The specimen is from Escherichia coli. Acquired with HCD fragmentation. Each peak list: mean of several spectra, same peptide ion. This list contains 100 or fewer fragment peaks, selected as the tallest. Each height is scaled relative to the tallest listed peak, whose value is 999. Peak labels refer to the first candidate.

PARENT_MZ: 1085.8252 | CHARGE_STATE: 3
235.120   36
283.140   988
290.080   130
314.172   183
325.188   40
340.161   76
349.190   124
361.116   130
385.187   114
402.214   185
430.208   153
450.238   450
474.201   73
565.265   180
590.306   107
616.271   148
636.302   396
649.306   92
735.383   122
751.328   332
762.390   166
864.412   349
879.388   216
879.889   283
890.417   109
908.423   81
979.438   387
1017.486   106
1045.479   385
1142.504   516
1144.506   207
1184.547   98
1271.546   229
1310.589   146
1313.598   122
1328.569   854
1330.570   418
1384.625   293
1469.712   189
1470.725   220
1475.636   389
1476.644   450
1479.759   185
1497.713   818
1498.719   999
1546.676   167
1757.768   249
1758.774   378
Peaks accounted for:
m/z 349.19: y3
m/z 450.24: y4
m/z 565.27: y5
m/z 283.14: y5(2+)
m/z 636.30: y6
m/z 751.33: y7
m/z 864.41: y8
m/z 979.44: y9
m/z 1271.55: y11
m/z 1328.57: y12
m/z 1475.64: y13
m/z 1546.68: y14
m/z 879.89: y16(2+)
m/z 314.17: b3
m/z 474.20: b4
m/z 908.42: b8
m/z 1045.48: b9
m/z 1384.63: b13
m/z 1497.71: b14
m/z 1310.59: b24(2+)
m/z 890.42: b8-H2O
m/z 1017.49: a9
m/z 1469.71: a14
m/z 235.12: int. HP
m/z 290.08: int. EC[Carbamidomethyl]
m/z 340.16: int. PNAG
m/z 361.12: int. AEC[Carbamidomethyl]
m/z 1470.73: a14 13C
m/z 1476.64: y13 13C
m/z 1498.72: b14 13C
Proposed peptide: IAEC[Carbamidomethyl]YVTAHPNAGLPN[Deamidated]AFGEYDLDADTMAK - good; else IAEC[Carbamidomethyl]YVTAHPN[Deamidated]AGLPNAFGEYDLDADTMAK - speculative
Mods: carbamidomethylation on C4 and deamidation on N16 | Chemical formula: C142H211N35O49S2 | Monoisotopic mass: 3254.4536 Da | Explained intensity: 73% | Cleavages seen: 17 of 29 | Protein match: Methionine synthase (metH, P13009) | Position in protein: 264-293 | Taxon: Escherichia coli | Stretches of unproven order: I1-E3, Y5-A8, P10-G13, P15-N16, E20-Y21, M28-K30